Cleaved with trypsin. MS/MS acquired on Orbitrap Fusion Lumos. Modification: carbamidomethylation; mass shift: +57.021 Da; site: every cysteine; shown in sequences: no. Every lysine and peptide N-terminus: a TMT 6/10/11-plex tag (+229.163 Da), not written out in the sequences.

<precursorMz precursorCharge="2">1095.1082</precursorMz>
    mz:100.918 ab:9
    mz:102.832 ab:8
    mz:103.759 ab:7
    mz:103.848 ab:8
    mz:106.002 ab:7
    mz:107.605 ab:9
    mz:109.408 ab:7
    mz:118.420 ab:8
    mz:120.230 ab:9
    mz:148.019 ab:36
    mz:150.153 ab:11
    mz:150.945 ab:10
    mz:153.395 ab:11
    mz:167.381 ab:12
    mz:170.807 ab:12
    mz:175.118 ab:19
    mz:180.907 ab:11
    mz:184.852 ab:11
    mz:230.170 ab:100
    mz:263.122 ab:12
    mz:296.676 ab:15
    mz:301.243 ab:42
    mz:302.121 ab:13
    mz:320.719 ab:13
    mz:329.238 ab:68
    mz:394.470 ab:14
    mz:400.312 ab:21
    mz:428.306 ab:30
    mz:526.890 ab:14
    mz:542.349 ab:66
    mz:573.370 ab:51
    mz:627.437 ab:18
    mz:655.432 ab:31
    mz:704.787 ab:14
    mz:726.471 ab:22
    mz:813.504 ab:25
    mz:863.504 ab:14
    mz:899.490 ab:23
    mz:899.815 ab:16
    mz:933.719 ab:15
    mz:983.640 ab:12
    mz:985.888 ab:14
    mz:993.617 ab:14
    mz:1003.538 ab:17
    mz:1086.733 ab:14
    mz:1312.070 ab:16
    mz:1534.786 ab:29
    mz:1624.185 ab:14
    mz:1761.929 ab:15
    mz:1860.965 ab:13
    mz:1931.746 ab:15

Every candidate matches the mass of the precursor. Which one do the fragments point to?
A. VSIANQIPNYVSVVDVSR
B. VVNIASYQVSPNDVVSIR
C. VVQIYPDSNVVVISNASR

Answer B: VVNIASYQVSPNDVVSIR.

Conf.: 0.99
Annotated peaks:
mz,ion
175.118,y1
230.170,whole tag
301.243,a1
329.238,b1
400.312,a2
428.306,b2
542.349,b3
573.370,y5
627.437,a4
655.432,b4
726.471,b5
813.504,b6
899.490,y8
1534.786,y14
1860.965,y17